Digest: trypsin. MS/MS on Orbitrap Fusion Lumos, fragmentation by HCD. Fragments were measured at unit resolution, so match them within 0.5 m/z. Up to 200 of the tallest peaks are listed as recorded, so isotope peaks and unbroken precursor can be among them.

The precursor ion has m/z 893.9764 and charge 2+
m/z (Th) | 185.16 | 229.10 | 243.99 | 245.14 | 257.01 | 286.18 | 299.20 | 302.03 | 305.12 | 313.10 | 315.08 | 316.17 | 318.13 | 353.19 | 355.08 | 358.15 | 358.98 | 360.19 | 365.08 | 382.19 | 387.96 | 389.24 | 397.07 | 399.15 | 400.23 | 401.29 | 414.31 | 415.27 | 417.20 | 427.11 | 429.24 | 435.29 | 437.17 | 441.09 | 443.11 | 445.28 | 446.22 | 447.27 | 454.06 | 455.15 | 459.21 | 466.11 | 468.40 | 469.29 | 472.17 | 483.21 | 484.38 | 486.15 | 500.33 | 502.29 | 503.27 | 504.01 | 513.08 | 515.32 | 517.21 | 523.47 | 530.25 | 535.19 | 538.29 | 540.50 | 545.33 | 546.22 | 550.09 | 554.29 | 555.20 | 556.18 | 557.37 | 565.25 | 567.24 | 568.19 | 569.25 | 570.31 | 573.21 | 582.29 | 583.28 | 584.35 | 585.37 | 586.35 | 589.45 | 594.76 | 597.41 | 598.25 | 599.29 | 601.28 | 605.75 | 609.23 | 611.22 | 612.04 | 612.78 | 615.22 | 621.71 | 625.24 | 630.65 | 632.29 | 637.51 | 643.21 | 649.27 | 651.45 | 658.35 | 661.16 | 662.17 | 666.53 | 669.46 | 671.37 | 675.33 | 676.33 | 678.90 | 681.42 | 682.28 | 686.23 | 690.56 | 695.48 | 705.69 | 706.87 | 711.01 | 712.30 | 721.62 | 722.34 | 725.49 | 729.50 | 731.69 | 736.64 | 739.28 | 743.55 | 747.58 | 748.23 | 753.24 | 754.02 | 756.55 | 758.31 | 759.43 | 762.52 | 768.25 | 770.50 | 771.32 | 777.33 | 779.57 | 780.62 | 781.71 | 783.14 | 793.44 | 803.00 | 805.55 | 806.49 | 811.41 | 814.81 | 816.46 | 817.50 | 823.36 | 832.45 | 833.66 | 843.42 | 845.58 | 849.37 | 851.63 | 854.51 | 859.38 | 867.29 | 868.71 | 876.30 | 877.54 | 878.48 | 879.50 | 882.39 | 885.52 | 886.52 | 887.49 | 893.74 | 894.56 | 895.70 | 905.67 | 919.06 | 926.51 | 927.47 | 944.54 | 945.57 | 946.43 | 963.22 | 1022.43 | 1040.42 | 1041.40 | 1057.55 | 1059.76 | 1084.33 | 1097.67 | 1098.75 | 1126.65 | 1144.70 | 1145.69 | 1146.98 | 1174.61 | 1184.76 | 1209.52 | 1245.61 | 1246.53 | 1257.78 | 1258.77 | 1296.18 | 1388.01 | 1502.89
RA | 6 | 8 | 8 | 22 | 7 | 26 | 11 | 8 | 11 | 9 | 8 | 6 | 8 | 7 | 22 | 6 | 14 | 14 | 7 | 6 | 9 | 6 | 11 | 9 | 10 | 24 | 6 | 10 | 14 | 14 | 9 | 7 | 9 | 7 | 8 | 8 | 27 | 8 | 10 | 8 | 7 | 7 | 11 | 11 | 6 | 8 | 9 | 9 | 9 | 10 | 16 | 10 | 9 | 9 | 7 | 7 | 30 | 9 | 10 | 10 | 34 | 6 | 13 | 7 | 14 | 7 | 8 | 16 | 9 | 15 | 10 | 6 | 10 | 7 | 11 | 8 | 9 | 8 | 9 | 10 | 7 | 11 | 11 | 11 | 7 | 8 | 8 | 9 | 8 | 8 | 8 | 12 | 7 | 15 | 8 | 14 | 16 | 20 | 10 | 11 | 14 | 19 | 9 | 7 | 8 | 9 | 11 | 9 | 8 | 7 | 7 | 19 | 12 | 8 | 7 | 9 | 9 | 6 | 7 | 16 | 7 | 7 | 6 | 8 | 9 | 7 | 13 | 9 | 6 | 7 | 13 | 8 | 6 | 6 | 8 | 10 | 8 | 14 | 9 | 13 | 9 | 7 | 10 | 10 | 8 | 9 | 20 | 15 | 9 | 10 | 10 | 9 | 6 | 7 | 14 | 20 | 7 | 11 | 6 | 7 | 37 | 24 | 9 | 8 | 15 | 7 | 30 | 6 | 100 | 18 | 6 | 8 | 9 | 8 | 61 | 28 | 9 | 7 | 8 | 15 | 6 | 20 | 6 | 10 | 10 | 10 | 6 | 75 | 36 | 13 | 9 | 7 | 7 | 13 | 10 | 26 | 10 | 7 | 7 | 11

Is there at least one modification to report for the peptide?
None to report.

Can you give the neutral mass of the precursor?
The neutral mass is 1785.938 Da, from (m/z − 1.00728) × 2.

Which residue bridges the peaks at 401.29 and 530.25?
They sit 128.96 apart, and that matches glutamate (E) (residue mass 129.04).

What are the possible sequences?
DGLDEISLGAGTLVGELK
How sure: firm, 99%

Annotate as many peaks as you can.
b3 (286.18) | y3 (389.24) | b4 (401.29) | y4 (446.22) | y4 iso1 (447.27) | b5 (530.25) | y5 (545.33) | y5 iso1 (546.22) | b6-H2O (625.24) | b6 (643.21) | y6 (658.35) | b7-H2O (712.30) | y7 (759.43) | y8 (816.46) | b8 (843.42) | b9-H2O (882.39) | y9 (887.49) | y10 (944.54) | y10 iso1 (945.57) | y11 (1057.55) | y12 (1144.70) | y12 iso1 (1145.69) | y13 (1257.78) | y13 iso1 (1258.77)

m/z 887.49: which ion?
m/z 887.49 corresponds to y9, i.e. the last 9 residues (AGTLVGELK), charge 1+.

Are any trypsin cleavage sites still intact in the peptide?
There are none.